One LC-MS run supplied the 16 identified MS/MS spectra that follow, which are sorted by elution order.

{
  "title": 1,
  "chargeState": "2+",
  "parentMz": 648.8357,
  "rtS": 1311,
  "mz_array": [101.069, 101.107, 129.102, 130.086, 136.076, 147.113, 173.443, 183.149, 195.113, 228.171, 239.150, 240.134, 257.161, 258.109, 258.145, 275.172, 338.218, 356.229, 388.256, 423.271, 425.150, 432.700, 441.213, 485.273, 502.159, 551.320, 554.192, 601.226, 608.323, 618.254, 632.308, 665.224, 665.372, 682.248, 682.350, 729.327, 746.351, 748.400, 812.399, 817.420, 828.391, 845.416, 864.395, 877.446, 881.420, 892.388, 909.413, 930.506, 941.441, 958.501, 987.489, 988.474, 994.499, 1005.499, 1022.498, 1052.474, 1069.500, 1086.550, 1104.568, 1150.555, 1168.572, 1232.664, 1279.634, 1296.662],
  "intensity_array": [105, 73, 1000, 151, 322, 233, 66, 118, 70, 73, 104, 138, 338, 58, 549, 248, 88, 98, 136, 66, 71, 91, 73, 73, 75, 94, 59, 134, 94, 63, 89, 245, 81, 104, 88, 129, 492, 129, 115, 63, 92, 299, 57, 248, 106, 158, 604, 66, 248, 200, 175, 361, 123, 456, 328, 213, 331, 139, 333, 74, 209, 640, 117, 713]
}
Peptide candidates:
  KVQEM[Oxidation]NYIQK (0.99)
Monoisotopic mass: 1295.6544 Da
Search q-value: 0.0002
From protein: Long-chain-fatty-acid--CoA ligase 4 (ACSL4, O60488)
Peak identities: 101.11 = a1, 129.10 = y1-H2O, 130.09 = y1-NH3, 136.08 = imm. Y, 147.11 = y1, 228.17 = b2, 257.16 = y2-H2O, 258.11 = internal QE, 258.15 = y2-NH3, 275.17 = y2, 338.22 = b3-H2O, 356.23 = b3, 388.26 = y3, 425.15 = internal M[Oxidation]NY, 485.27 = b4, 551.32 = y4, 554.19 = internal EM[Oxidation]NY, 632.31 = b5, 682.35 = b6-CH4SO, 729.33 = b6-NH3, 746.35 = b6, 748.40 = y6-CH4SO, 812.40 = y6, 845.42 = b7-CH4SO, 877.45 = y7-CH4SO, 881.42 = a7, 892.39 = b7-NH3, 909.41 = b7, 941.44 = y7, 958.50 = b8-CH4SO, 994.50 = a8, 1005.50 = y8-CH4SO, 1022.50 = b8, 1052.47 = y8-NH3, 1069.50 = y8, 1104.57 = y9-CH4SO, 1150.56 = b9, 1168.57 = y9, 1296.66 = p

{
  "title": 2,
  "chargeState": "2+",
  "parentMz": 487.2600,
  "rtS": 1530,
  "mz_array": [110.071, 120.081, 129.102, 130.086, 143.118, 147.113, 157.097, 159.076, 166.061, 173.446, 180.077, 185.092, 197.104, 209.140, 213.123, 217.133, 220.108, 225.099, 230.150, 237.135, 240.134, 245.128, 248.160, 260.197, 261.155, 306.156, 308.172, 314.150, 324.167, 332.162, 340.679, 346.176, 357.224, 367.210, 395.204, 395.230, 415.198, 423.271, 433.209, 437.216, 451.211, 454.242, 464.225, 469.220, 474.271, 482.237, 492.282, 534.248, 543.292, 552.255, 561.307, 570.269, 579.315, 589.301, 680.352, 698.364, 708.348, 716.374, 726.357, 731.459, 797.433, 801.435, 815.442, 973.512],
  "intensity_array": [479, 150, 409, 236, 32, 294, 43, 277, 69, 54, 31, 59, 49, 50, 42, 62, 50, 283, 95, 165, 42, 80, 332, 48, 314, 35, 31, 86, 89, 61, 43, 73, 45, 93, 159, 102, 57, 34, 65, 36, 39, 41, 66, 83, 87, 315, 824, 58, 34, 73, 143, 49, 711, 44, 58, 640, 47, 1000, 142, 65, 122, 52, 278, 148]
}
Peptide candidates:
  SAVHSPFTK (0.99)
Monoisotopic mass: 972.5029 Da
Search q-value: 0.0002
From protein: Ubiquitin-associated protein 2-like (UBAP2L, Q14157)
Peak identities: 110.07 = imm. H, 120.08 = imm. F, 129.10 = y1-H2O, 130.09 = y1-NH3, 147.11 = y1, 157.10 = internal SP-CO, 159.08 = b2, 185.09 = internal SP, 197.10 = internal HS-CO, 209.14 = internal VH-CO, 217.13 = internal PF-CO, 225.10 = internal HS, 230.15 = a3, 237.14 = internal VH, 240.13 = b3-H2O, 245.13 = internal PF, 248.16 = y2, 306.16 = internal VHS-H2O, 308.17 = internal AVH, 314.15 = internal SPF-H2O, 324.17 = internal VHS, 332.16 = internal SPF, 346.18 = internal PFT, 367.21 = a4, 395.20 = b4, 395.23 = y3, 433.21 = internal SPFT, 454.24 = a5, 464.23 = b5-H2O, 469.22 = internal HSPF, 474.27 = y4-H2O, 482.24 = b5, 492.28 = y4, 561.31 = y5-H2O, 579.32 = y5, 698.36 = y6-H2O, 708.35 = b7-H2O, 716.37 = y6, 726.36 = b7, 797.43 = y7-H2O, 815.44 = y7, 973.51 = p

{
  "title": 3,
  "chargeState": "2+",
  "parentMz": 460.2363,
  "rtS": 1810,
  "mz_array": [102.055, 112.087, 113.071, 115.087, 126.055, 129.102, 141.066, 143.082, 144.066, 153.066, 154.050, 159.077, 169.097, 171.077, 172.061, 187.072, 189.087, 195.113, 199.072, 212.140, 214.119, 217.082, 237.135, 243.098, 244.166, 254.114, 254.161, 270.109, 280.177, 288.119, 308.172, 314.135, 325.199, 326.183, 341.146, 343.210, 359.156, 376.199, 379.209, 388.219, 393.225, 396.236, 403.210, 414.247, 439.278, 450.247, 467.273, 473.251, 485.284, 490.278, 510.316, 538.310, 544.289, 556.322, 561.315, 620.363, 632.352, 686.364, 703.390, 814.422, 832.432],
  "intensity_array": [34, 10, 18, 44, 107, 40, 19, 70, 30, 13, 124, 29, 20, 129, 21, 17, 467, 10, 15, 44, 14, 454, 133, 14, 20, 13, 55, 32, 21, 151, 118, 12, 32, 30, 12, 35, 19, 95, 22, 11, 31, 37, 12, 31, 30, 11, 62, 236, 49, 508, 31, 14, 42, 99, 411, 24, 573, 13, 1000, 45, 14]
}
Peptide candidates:
  SEAAAPRAF (0.99)
Monoisotopic mass: 918.4559 Da
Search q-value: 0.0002
From protein: Condensin-2 complex subunit G2 (NCAPG2, Q86XI2)
Peak identities: 102.06 = imm. E, 112.09 = imm. R-NH3, 115.09 = internal AA-CO, 143.08 = internal AA, 169.10 = internal AP, 189.09 = a2, 199.07 = b2-H2O, 214.12 = internal AAA, 217.08 = b2, 254.16 = internal PR, 270.11 = b3-H2O, 288.12 = b3, 325.20 = internal APR, 341.15 = b4-H2O, 359.16 = b4, 376.20 = y3-NH3, 393.23 = y3, 396.24 = internal AAPR, 473.25 = y4-NH3, 490.28 = y4, 544.29 = y5-NH3, 561.32 = y5, 632.35 = y6, 686.36 = y7-NH3, 703.39 = y7, 814.42 = y8-H2O, 832.43 = y8

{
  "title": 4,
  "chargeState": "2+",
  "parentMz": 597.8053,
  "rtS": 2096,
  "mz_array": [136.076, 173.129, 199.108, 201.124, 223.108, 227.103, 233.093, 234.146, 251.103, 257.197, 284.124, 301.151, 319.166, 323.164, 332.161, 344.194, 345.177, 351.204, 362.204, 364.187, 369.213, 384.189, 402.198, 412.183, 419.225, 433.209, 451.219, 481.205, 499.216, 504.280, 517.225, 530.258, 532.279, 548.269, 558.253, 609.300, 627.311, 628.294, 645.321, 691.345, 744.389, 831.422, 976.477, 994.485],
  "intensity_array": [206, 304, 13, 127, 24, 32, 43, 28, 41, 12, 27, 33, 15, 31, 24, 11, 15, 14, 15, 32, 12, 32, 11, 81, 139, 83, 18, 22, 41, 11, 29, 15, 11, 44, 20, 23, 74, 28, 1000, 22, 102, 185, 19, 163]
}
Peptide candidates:
  SLYSVPEGQSK (0.99)
Monoisotopic mass: 1193.5928 Da
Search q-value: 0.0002
From protein: MICOS complex subunit MIC26 (APOO, Q9BUR5)
Peak identities: 136.08 = imm. Y, 173.13 = a2, 199.11 = internal PE-CO, 201.12 = b2, 223.11 = internal YS-CO, 227.10 = internal PE, 233.09 = internal YS-H2O, 234.15 = y2, 251.10 = internal YS, 284.12 = internal PEG, 323.16 = y6^2, 344.19 = y3-H2O, 345.18 = y3-NH3, 362.20 = y3, 364.19 = b3, 402.20 = y4-NH3, 412.18 = internal PEGQ, 419.23 = y4, 433.21 = b4-H2O, 451.22 = b4, 499.22 = internal PEGQS, 530.26 = y5-H2O, 532.28 = b5-H2O, 548.27 = y5, 627.31 = y6-H2O, 628.29 = y6-NH3, 645.32 = y6, 744.39 = y7, 831.42 = y8, 976.48 = y9-H2O, 994.49 = y9

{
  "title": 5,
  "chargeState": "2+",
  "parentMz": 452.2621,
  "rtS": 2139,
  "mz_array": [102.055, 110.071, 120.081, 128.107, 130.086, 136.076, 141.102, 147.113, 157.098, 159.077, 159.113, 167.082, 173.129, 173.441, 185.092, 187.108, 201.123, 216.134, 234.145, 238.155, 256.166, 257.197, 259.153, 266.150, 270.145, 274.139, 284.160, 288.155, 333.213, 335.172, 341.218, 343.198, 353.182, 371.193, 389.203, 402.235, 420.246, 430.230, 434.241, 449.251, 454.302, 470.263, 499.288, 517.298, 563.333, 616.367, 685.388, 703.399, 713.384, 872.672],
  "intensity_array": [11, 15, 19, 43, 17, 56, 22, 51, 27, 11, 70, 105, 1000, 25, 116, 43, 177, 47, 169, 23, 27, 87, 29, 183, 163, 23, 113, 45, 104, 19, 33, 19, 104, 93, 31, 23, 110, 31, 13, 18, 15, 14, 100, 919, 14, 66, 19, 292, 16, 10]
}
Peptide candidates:
  SLSVPSVSK (0.99)
Monoisotopic mass: 902.5073 Da
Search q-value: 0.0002
From protein: Guided entry of tail-anchored proteins factor CAMLG (CAMLG, P49069)
Peak identities: 130.09 = y1-NH3, 147.11 = y1, 157.10 = internal PS-CO, 159.11 = internal SV-CO, 167.08 = internal PS-H2O, 173.13 = a2, 185.09 = internal PS, 187.11 = internal SV, 201.12 = b2, 216.13 = y2-H2O, 234.15 = y2, 259.15 = y5^2, 266.15 = internal SVP-H2O, 270.15 = b3-H2O, 274.14 = internal SVS, 284.16 = internal SVP, 288.16 = b3, 333.21 = y3, 343.20 = y7-H2O^2, 371.19 = internal SVPS, 402.24 = y4-H2O, 420.25 = y4, 499.29 = y5-H2O, 517.30 = y5, 616.37 = y6, 685.39 = y7-H2O, 703.40 = y7

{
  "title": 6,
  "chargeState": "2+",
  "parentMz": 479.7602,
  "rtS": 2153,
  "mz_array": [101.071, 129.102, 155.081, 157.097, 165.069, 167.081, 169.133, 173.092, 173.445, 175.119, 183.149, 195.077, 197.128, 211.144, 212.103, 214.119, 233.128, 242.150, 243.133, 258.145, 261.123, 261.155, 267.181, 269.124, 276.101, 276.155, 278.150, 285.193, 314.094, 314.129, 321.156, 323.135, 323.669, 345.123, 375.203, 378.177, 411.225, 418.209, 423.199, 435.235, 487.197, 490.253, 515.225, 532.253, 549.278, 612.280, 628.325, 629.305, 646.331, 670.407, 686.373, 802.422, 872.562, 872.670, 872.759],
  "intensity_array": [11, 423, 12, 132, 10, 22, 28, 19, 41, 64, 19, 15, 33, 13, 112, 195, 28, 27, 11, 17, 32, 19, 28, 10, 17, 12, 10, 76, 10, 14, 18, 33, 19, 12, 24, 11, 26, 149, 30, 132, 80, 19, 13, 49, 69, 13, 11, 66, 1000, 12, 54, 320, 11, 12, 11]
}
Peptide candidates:
  GVGVPNPYR (0.99)
Monoisotopic mass: 957.5032 Da
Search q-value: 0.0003
From protein: Transmembrane protein 131 (TMEM131, Q92545)
Peak identities: 129.10 = a2, 157.10 = b2, 169.13 = internal VP-CO, 175.12 = y1, 197.13 = internal VP, 212.10 = internal PN, 214.12 = b3, 233.13 = internal PY-CO, 261.12 = internal PY, 321.16 = y2-NH3, 323.67 = y5^2, 418.21 = y3-NH3, 435.24 = y3, 532.25 = y4-NH3, 549.28 = y4, 629.31 = y5-NH3, 646.33 = y5, 802.42 = y7

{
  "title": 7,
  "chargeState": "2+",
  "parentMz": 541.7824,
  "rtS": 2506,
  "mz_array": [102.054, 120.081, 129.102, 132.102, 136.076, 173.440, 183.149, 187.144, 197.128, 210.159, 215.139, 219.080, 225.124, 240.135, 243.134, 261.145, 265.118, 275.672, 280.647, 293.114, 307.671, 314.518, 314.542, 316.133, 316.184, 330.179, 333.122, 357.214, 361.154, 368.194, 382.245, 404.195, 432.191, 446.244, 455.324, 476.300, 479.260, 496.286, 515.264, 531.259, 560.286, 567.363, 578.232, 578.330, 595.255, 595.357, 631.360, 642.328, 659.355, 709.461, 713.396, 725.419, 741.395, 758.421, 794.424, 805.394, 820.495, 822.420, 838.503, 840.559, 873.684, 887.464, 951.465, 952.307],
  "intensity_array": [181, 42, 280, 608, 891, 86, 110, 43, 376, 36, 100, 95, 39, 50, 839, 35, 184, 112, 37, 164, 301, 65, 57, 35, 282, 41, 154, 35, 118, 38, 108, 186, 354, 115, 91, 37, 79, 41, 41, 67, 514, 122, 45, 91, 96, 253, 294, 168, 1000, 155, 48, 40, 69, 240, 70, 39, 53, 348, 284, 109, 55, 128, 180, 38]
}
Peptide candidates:
  KVAM[Oxidation]NVYEL (0.99)
Monoisotopic mass: 1081.5478 Da
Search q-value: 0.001
From protein: Nck-associated protein 1 (NCKAP1, Q9Y2A7)
Peak identities: 102.05 = imm. E, 132.10 = y1, 136.08 = imm. Y, 210.16 = b2-H2O, 219.08 = internal AM[Oxidation], 243.13 = y2-H2O, 261.15 = y2, 265.12 = internal YE-CO, 280.65 = b5^2, 293.11 = internal YE, 330.18 = b6^2, 333.12 = internal AM[Oxidation]N, 361.15 = internal M[Oxidation]NV, 382.25 = b4-CH4SO, 432.19 = internal VAM[Oxidation]N, 446.24 = b4, 496.29 = b5-CH4SO, 560.29 = b5, 595.36 = b6-CH4SO, 631.36 = a6, 642.33 = b6-NH3, 659.36 = b6, 758.42 = b7-CH4SO, 794.42 = a7, 805.39 = b7-NH3, 822.42 = b7, 887.46 = b8-CH4SO, 951.47 = b8

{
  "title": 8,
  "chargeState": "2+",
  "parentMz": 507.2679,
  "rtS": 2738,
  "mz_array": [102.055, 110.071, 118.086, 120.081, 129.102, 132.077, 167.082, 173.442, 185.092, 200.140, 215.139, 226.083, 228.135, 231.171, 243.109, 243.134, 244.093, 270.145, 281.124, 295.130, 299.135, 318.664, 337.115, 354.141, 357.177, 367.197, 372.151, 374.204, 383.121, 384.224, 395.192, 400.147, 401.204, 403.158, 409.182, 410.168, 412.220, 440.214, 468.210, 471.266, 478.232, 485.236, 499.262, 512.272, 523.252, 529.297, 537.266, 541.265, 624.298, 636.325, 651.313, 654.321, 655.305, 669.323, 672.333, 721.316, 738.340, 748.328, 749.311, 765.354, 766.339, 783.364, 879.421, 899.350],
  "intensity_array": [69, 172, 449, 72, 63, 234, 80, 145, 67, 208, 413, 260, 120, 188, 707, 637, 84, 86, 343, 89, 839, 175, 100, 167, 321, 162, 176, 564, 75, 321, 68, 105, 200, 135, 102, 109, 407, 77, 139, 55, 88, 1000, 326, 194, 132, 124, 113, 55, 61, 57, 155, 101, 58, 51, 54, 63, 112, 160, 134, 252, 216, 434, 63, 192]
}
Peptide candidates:
  LENQPSNIV (0.99)
Monoisotopic mass: 1012.5189 Da
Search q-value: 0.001
From protein: E3 ubiquitin-protein ligase Topors (TOPORS, Q9NS56)
Peak identities: 102.06 = imm. E, 118.09 = y1, 215.14 = a2, 231.17 = y2, 243.13 = b2, 281.12 = internal PSN-H2O, 299.14 = internal PSN, 354.14 = internal ENQ-H2O, 357.18 = b3, 372.15 = internal ENQ, 412.22 = internal PSNI, 468.21 = b4-NH3, 485.24 = b4, 512.27 = y5-NH3, 529.30 = y5, 651.31 = b6-H2O, 669.32 = b6, 765.35 = b7-H2O, 766.34 = b7-NH3, 783.36 = b7, 879.42 = b8-NH3

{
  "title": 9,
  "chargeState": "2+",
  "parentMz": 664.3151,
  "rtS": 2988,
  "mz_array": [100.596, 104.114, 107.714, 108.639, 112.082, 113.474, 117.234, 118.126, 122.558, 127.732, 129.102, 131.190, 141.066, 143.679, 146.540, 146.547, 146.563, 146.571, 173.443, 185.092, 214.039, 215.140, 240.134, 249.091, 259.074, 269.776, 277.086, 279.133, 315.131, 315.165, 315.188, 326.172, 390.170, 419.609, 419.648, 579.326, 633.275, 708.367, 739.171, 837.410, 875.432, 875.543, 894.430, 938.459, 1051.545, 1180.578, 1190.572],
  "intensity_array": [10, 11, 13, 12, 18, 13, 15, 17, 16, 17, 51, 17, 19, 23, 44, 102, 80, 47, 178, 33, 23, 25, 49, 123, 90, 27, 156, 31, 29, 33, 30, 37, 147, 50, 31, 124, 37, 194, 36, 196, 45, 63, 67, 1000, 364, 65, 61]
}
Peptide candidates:
  M[Oxidation]EITEELRQY (0.99)
Monoisotopic mass: 1326.6126 Da
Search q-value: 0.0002
From protein: Gem-associated protein 8 (GEMIN8, Q9NWZ8)
Peak identities: 215.14 = internal IT, 249.09 = a2, 259.07 = b2-H2O, 277.09 = b2, 326.17 = b3-CH4SO, 390.17 = b3, 579.33 = y4, 708.37 = y5, 837.41 = y6, 938.46 = y7, 1051.55 = y8, 1180.58 = y9

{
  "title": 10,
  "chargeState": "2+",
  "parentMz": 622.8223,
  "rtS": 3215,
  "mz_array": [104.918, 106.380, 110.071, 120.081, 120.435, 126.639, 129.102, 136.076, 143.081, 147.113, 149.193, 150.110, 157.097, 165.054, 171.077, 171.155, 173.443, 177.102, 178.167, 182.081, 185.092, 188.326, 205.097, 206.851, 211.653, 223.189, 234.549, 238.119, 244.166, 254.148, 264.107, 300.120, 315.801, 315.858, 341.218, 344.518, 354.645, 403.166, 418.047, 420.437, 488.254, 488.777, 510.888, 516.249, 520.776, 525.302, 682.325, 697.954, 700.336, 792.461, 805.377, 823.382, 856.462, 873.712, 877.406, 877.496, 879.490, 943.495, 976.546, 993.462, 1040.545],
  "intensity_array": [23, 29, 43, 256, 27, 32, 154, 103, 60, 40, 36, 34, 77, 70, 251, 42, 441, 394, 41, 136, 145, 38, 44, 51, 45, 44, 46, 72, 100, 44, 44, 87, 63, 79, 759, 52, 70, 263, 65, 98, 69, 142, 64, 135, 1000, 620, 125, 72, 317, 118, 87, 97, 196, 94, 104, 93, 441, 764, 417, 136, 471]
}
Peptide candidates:
  GFPSAM[Oxidation]LPSPPK (0.99)
Monoisotopic mass: 1243.6271 Da
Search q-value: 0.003
Peak identities: 120.08 = imm. F, 129.10 = y1-H2O, 147.11 = y1, 157.10 = internal PS-CO, 177.10 = a2, 185.09 = internal PS, 205.10 = b2, 244.17 = y2, 341.22 = y3, 403.17 = internal PSAM[Oxidation], 488.78 = y10-CH4SO^2, 516.25 = internal PSAM[Oxidation]L, 520.78 = y10^2, 525.30 = y5, 792.46 = y8-CH4SO, 856.46 = y8, 879.49 = y9-CH4SO, 943.50 = y9, 976.55 = y10-CH4SO, 1040.55 = y10

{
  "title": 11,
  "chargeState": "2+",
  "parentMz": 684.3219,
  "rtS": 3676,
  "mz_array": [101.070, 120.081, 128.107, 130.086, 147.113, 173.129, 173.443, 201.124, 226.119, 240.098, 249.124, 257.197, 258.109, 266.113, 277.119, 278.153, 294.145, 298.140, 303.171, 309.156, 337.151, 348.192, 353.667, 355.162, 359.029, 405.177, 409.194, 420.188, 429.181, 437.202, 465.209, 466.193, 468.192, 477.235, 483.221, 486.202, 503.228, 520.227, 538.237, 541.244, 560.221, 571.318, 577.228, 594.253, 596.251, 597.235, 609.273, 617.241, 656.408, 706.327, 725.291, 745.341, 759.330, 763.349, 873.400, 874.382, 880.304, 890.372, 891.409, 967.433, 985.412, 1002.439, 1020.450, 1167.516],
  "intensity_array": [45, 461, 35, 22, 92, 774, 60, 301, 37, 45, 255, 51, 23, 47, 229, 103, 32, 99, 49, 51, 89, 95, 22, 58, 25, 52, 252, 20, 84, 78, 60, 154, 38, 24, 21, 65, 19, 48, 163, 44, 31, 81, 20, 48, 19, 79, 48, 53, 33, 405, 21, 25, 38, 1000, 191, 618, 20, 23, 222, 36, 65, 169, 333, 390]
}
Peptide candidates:
  SIFEQGPAEMMK (0.99)
Monoisotopic mass: 1366.6261 Da
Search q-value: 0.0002
From protein: DNA-directed RNA polymerase III subunit RPC4 (POLR3D, P05423)
Peak identities: 101.07 = imm. Q, 120.08 = imm. F, 130.09 = y1-NH3, 147.11 = y1, 173.13 = a2, 201.12 = b2, 226.12 = internal GPA, 240.10 = internal EQ-H2O, 249.12 = internal FE-CO, 258.11 = internal EQ, 277.12 = internal FE, 278.15 = y2, 298.14 = internal PAE, 348.19 = b3, 353.67 = y6^2, 355.16 = internal GPAE, 405.18 = internal FEQ, 409.19 = y3, 429.18 = internal PAEM, 437.20 = y8-H2O^2, 477.24 = b4, 520.23 = y4-H2O, 538.24 = y4, 560.22 = internal PAEMM, 609.27 = y5, 706.33 = y6, 745.34 = y7-H2O, 763.35 = y7, 873.40 = y8-H2O, 874.38 = y8-NH3, 891.41 = y8, 1002.44 = y9-H2O, 1020.45 = y9, 1167.52 = y10

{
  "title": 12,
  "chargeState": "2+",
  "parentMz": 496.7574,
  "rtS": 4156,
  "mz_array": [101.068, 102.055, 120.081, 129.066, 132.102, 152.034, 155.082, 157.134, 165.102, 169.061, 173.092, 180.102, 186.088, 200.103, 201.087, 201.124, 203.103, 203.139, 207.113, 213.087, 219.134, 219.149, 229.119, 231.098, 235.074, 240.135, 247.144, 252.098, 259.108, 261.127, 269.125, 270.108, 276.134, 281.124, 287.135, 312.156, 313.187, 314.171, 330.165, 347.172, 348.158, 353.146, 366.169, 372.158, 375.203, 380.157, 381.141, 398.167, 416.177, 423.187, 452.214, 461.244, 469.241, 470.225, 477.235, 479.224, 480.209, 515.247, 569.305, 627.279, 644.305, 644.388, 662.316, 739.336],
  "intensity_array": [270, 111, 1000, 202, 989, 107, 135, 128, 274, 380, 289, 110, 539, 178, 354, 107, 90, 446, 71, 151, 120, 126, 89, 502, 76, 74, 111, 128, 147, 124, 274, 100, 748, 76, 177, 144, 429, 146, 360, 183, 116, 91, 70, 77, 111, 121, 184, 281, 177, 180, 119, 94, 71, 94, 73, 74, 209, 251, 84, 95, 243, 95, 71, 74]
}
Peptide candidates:
  GQTEVFQAL (0.99)
Monoisotopic mass: 991.4975 Da
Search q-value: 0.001
From protein: THO complex subunit 6 (THOC6, Q86W42)
Peak identities: 102.06 = imm. E, 120.08 = imm. F, 132.10 = y1, 169.06 = b2-NH3, 186.09 = b2, 203.14 = y2, 269.13 = b3-H2O, 270.11 = b3-NH3, 287.14 = b3, 312.16 = internal TEV-H2O, 313.19 = y3-H2O, 314.17 = y3-NH3, 330.17 = internal TEV, 347.17 = internal FQA, 375.20 = internal VFQ, 398.17 = b4-H2O, 416.18 = b4, 461.24 = y4-NH3, 477.24 = internal TEVF, 515.25 = b5, 644.31 = b6-H2O, 662.32 = b6

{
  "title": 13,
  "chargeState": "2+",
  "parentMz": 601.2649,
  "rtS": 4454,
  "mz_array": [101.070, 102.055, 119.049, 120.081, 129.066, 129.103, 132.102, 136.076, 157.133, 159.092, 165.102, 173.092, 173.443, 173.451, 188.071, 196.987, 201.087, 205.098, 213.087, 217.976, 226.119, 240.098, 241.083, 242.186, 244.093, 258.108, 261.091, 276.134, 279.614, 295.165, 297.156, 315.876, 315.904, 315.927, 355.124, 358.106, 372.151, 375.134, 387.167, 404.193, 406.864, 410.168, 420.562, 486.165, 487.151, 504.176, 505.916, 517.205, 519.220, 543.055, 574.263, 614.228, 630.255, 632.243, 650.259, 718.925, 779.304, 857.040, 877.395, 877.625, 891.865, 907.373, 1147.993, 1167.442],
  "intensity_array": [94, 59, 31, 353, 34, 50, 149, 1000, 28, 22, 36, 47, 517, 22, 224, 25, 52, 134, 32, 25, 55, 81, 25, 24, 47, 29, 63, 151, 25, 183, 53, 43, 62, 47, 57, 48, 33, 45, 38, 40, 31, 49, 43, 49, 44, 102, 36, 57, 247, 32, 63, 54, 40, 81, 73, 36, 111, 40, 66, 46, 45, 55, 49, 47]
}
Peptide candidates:
  FQQDMEQYL (0.99)
Monoisotopic mass: 1200.5121 Da
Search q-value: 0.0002
From protein: Dysbindin (DTNBP1, Q96EV8)
Peak identities: 101.07 = imm. Q, 102.06 = imm. E, 120.08 = imm. F, 132.10 = y1, 136.08 = imm. Y, 240.10 = internal EQ-H2O, 244.09 = internal QD, 258.11 = internal EQ, 261.09 = internal ME, 276.13 = b2, 295.17 = y2, 372.15 = internal QQD, 375.13 = internal QDM, 387.17 = b3-NH3, 404.19 = b3, 504.18 = internal QDME, 519.22 = b4, 650.26 = b5, 779.30 = b6

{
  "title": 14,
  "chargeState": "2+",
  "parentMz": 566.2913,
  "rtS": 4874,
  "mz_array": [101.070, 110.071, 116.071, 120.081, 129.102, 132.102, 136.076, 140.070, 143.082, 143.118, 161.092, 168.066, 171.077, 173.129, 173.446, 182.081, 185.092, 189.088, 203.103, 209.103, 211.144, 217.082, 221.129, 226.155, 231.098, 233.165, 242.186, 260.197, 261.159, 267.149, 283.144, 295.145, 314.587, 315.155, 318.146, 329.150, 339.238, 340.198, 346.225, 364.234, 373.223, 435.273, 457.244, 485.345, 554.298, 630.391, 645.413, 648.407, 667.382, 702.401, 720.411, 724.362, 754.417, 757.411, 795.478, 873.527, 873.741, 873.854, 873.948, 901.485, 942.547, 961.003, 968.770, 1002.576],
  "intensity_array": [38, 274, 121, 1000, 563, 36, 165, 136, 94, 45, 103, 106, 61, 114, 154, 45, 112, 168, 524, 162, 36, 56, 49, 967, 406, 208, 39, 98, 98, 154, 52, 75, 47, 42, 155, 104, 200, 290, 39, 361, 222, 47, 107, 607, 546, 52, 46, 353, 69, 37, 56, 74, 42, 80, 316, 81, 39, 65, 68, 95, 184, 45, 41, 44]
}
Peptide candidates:
  TEFSLPKFY (0.99)
Monoisotopic mass: 1130.5648 Da
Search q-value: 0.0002
From protein: Neurofibromin (NF1, P21359)
Peak identities: 120.08 = imm. F, 136.08 = imm. Y, 182.08 = y1, 203.10 = a2, 231.10 = b2, 329.15 = y2, 339.24 = internal LPK, 373.22 = internal PKF, 457.24 = y3, 554.30 = y4, 667.38 = y5, 754.42 = y6, 901.49 = y7
Probable co-eluting peptide: STFFYPKLK, charge 2, m/z 565.82; its peaks: 189.09 = b2, 260.20 = y2, 485.35 = y4, 648.41 = y5, 795.48 = y6, 942.55 = y7

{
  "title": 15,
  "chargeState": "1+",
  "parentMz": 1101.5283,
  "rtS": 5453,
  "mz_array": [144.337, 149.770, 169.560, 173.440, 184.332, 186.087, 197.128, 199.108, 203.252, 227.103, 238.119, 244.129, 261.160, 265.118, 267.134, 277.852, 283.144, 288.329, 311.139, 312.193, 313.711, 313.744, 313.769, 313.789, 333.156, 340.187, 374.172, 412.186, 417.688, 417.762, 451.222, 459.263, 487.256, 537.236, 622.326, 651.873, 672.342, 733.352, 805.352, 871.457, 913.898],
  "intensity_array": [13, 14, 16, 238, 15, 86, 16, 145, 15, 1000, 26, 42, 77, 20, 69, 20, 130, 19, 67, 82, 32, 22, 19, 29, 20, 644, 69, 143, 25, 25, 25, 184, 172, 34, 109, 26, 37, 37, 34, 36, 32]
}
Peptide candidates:
  GQPEIFYTF (0.85)
  something else (0.15)
Monoisotopic mass: 1100.5179 Da
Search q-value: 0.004
From protein: Conserved oligomeric Golgi complex subunit 5 (COG5, Q9UP83)
Peak identities: 186.09 = b2, 267.13 = y2, 283.14 = b3, 412.19 = b4, 672.34 = b6

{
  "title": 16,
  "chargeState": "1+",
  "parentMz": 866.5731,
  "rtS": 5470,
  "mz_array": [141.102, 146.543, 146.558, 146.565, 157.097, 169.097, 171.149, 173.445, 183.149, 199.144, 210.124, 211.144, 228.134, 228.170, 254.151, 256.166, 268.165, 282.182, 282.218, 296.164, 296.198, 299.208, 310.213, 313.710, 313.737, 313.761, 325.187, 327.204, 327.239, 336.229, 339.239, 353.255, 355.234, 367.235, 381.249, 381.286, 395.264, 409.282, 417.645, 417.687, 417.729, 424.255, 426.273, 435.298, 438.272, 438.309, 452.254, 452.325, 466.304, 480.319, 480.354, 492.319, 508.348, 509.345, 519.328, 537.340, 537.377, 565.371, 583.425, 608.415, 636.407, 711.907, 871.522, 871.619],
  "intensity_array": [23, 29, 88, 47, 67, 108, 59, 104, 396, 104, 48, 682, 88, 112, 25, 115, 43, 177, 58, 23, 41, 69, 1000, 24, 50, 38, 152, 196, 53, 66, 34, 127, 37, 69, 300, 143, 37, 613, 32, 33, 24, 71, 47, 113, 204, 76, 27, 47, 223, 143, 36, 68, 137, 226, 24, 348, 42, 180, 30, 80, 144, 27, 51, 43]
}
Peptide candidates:
  GVAPIVVVI (0.90)
Monoisotopic mass: 865.5637 Da
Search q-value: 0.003
From protein: ATP-binding cassette sub-family C member 5 (ABCC5, O15440)
Peak identities: 157.10 = b2, 228.13 = b3, 325.19 = b4, 438.27 = b5, 509.35 = a6, 519.33 = b6-H2O, 537.34 = b6, 608.42 = a7, 636.41 = b7

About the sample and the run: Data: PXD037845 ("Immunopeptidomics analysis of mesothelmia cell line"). Sample origin: Homo sapiens. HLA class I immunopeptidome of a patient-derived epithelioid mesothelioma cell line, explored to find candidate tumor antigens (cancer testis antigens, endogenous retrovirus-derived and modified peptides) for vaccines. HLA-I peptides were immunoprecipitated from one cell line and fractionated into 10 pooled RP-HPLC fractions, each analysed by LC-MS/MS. A protease was not used on the sample before the peptides were measured. Mass spectrometer: Orbitrap Fusion.